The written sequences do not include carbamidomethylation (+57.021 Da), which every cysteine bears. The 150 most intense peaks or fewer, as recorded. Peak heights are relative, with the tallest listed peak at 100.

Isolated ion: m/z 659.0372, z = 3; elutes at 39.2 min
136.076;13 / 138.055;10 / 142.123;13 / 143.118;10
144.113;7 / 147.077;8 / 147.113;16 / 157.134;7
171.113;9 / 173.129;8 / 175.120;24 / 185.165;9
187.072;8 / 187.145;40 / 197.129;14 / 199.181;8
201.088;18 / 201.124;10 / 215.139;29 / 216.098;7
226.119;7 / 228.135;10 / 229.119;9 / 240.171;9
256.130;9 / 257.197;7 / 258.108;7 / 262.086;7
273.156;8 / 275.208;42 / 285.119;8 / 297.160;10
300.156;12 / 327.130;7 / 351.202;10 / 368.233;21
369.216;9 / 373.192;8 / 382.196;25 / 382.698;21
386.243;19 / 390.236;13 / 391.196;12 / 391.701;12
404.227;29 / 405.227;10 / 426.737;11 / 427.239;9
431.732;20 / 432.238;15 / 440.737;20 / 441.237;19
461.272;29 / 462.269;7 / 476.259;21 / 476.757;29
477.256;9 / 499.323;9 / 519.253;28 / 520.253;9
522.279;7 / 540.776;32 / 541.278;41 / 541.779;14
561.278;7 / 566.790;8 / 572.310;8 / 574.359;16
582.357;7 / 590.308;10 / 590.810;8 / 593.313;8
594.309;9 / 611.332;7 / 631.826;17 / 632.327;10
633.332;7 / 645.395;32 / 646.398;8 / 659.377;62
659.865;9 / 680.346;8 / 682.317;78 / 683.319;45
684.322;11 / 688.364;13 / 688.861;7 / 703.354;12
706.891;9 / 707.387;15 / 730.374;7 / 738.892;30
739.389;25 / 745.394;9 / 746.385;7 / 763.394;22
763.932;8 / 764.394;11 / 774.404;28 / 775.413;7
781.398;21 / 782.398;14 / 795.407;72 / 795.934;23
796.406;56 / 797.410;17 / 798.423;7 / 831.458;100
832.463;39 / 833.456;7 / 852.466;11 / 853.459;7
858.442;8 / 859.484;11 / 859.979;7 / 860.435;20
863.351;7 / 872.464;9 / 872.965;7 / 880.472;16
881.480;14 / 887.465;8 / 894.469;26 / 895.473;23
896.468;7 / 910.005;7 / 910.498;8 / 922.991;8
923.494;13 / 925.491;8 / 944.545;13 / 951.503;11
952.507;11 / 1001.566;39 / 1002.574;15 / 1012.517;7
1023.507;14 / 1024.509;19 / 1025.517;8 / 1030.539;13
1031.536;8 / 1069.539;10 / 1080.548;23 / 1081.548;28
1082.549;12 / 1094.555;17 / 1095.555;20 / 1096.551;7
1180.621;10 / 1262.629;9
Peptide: ITK(+43.01)ITLNM(+15.99)GLGEAIADKK (fairly high, 90%)
Mass error: +3.9 ppm | Matched intensity: 29% | Measured neutral mass: 1974.090 Da | Stretches of unproven order: I1-T2, N7-M8, G11-E12
Peak annotations:
147.113 → y1
187.145 → a2
197.129 → b2-H2O
215.139 → b2
228.135 → internal GLG
257.197 → y2-H2O
258.108 → internal GEA
275.208 → y2
300.156 → internal LGE
368.233 → b3-H2O
369.216 → b3-NH3
386.243 → b3
390.236 → y3
461.272 → y4
499.323 → b4
574.359 → y5
582.357 → b5-H2O
631.826 → y12^2+
632.327 → y12^2+ isotope
645.395 → y6
646.398 → y6 isotope
688.364 → y13^2+
688.861 → y13^2+ isotope
706.891 → y14-CH4SO^2+
730.374 → y14-NH3^2+
738.892 → y14^2+
739.389 → y14^2+ isotope
831.458 → y8
832.463 → y8 isotope
872.464 → y16-NH3^2+
872.965 → y16-NH3^2+ isotope
922.991 → y17-NH3^2+
923.494 → y17-NH3^2+ isotope
944.545 → y9
1001.566 → y10
1002.574 → y10 isotope

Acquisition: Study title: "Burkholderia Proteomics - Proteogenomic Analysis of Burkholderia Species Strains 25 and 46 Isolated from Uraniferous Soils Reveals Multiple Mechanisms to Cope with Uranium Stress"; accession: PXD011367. In terms of species, the sample is from Burkholderia sp. H5.7(2011). Experimental condition: strain: SRS-46; genome: SAMN08567954; material: cells; treatment: untreated (no uranium); dose: 0 µM uranium; time: 1 day; medium: 4 M medium with 0.04% yeast extract. The protease used was trypsin. What were the spectra measured on? Q Exactive.